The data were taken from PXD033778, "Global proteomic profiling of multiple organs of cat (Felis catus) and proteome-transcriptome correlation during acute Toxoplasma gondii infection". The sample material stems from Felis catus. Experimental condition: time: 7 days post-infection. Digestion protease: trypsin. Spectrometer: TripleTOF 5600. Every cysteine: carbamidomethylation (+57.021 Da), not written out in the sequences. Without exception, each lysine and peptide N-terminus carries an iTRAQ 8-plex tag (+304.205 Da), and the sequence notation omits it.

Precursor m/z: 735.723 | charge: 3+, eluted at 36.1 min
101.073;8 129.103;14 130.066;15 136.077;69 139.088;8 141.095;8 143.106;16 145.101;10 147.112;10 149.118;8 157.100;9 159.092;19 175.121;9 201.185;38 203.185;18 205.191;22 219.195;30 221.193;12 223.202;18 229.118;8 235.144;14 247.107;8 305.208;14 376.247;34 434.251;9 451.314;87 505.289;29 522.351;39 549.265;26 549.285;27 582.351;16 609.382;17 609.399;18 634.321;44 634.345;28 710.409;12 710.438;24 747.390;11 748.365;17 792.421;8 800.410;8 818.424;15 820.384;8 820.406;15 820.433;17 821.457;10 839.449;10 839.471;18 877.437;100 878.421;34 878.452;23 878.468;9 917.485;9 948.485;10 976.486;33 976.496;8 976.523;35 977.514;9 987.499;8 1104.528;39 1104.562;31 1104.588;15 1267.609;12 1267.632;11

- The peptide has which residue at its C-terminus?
  K = lysine.

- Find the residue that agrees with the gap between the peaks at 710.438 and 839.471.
  The difference is 129.033, which corresponds to glutamate (E), residue mass 129.043.

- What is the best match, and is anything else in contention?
  AEEWGVQYVETSAK, 99%

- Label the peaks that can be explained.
  451.31 is y1 +K | 522.35 is y2 +A | 609.38 is y3 +S | 710.44 is y4 +T | 839.47 is y5 +E | 376.25 is b1 +A | 505.29 is b2 +E | 820.41 is b4 +EW | 877.44 is b5 +G | 976.50 is b6 +V | 1104.56 is b7 +Q | 1267.61 is b8 +Y | 821.46 is y5-H2O | 229.12 is int VE | 136.08 is imm. Y | 159.09 is imm. W | 305.21 is intact tag

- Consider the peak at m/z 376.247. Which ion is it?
  The signal at m/z 376.247 corresponds to b1, namely the first residue (A), charge 1+.

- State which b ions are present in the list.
  b1, b2, b4, b5, b6, b7 and b8.

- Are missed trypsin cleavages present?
  No site was missed.

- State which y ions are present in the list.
  y1, y2, y3, y4 and y5.